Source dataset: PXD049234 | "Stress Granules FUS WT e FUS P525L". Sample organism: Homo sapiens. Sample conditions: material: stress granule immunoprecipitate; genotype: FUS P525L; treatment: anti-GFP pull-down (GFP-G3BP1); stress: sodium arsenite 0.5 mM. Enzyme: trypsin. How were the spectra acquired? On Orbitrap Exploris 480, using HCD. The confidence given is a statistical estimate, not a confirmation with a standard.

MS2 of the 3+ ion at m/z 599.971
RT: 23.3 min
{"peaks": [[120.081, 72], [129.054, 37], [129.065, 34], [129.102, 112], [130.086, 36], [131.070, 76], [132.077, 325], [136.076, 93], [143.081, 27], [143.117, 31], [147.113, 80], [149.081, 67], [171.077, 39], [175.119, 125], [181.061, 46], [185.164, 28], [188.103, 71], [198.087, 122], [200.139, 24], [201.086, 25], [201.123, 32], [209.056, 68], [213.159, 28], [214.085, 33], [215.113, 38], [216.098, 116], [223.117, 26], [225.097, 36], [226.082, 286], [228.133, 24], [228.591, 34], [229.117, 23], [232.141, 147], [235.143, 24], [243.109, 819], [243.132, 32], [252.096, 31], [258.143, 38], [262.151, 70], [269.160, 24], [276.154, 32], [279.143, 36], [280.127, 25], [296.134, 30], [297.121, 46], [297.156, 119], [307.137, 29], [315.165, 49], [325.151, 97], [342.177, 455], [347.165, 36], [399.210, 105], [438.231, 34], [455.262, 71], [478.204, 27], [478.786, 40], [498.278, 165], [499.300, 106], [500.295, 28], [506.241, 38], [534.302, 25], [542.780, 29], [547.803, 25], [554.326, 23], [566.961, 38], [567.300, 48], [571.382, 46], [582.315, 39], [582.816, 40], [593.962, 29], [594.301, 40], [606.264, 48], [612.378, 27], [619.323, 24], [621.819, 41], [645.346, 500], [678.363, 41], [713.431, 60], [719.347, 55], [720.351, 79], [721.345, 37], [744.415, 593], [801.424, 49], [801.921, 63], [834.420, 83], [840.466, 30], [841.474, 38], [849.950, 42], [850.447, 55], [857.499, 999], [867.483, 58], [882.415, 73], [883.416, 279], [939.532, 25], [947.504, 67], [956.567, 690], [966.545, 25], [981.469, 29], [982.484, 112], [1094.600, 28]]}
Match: QNAELTGHISQLTEEK
Certainty: confident, 99%
Modified residues: none | Elemental formula: C75H124N22O29 | Intensity explained: 20% | Residues whose order the peaks leave open: Q1-N2, A3-E4, T6-G7, S10-Q11, T13-E14
Ions assigned:
m/z 129.102: y1-18
m/z 130.086: y1-17
m/z 147.113: y1
m/z 215.113: a2
m/z 225.097: b2-18
m/z 226.082: b2-17
m/z 243.109: b2
m/z 258.143: y2-18
m/z 276.154: y2
m/z 296.134: b3-18
m/z 297.121: b3-17
m/z 506.241: y4
m/z 542.780: y9^2
m/z 593.962: p-18^3
m/z 594.301: p-17^3
m/z 619.323: y5
m/z 621.819: y11^2
m/z 678.363: y12^2
m/z 834.420: y7
m/z 947.504: y8